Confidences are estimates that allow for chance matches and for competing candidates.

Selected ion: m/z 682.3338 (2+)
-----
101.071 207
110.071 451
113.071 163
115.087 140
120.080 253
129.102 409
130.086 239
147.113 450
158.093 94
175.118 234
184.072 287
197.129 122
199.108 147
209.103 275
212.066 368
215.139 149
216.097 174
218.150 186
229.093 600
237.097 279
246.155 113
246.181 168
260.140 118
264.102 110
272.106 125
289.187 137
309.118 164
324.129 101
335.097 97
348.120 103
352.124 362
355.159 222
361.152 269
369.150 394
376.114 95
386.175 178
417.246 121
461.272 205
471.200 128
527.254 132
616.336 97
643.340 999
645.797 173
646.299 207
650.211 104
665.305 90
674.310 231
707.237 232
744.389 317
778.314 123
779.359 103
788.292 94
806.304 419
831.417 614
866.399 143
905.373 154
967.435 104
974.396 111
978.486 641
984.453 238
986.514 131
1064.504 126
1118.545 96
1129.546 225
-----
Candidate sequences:
#1 NNR[Deamidated]FSTPEQAAK [very high, 99%]
Modified residues: citrullination on R3 | Formula: C57H90N18O21 | Calculated mass: 1362.6528 Da | Intensity explained: 45% | Bonds covered: 9 of 11 | Protein: Heterogeneous nuclear ribonucleoprotein L (HNRNPL, P14866) | Protein positions: 482-493 | Observed mass: 1362.653 Da
Peak annotations: 101.071 Q immonium, 120.080 F immonium, 129.102 y1-H2O, 130.086 y1-NH3, 147.113 y1, 212.066 b2-NH3, 218.150 y2, 229.093 b2, 289.187 y3, 355.159 PEQ internal, 369.150 b3-NH3, 386.175 b3, 417.246 y4, 643.340 y6, 744.389 y7, 831.417 y8, 978.486 y9, 1118.545 y10-NH3

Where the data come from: Sample source (organism): Homo sapiens. Sample details: run type: fraction series; material: post-mortem brain tissue; clinical group: dementia; fraction: ERLIC fraction 07. The proteins had been digested by trypsin. Acquired with HCD fragmentation.